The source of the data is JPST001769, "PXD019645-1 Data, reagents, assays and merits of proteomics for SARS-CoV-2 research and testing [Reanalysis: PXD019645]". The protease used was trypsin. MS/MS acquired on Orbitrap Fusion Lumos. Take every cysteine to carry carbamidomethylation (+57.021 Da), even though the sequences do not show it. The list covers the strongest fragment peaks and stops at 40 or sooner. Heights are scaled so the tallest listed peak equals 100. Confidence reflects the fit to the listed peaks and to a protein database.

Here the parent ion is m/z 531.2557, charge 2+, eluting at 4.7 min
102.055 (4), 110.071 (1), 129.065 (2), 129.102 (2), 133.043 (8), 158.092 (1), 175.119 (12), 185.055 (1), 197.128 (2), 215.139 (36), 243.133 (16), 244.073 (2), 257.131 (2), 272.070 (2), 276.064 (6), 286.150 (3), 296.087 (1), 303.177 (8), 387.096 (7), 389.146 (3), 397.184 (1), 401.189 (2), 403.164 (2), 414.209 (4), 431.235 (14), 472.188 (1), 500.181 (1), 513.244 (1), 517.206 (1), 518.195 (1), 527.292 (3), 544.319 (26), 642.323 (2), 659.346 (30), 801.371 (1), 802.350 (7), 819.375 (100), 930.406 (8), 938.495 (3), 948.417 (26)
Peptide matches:
#1 LECDLQQR, probability 99%
Formula: C42H72N14O16S; Calculated mass: 1060.4971 Da; Mass error: -0.3 ppm; Matched intensity: 92%; Cleavages seen: 7 of 7; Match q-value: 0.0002; Neutral mass: 1060.497 Da; Order not shown by the fragments: none
Fragment assignments: 175.12 = y_1, 303.18 = y_2, 431.24 = y_3, 544.32 = y_4, 659.35 = y_5, 819.38 = y_6, 948.42 = y_7, 243.13 = b_2, 403.16 = b_3, 518.20 = b_4, 158.09 = y_1-NH3, 286.15 = y_2-NH3, 414.21 = y_3-NH3, 527.29 = y_4-NH3, 642.32 = y_5-NH3, 801.37 = y_6-H2O, 802.35 = y_6-NH3, 401.19 = y_6-H2O++, 930.41 = y_7-H2O, 500.18 = b_4-H2O, 215.14 = a_2, 276.06 = int CD, 389.15 = int CDL, 517.21 = int CDLQ, 102.06 = imm(E), 133.04 = imm(C(cam))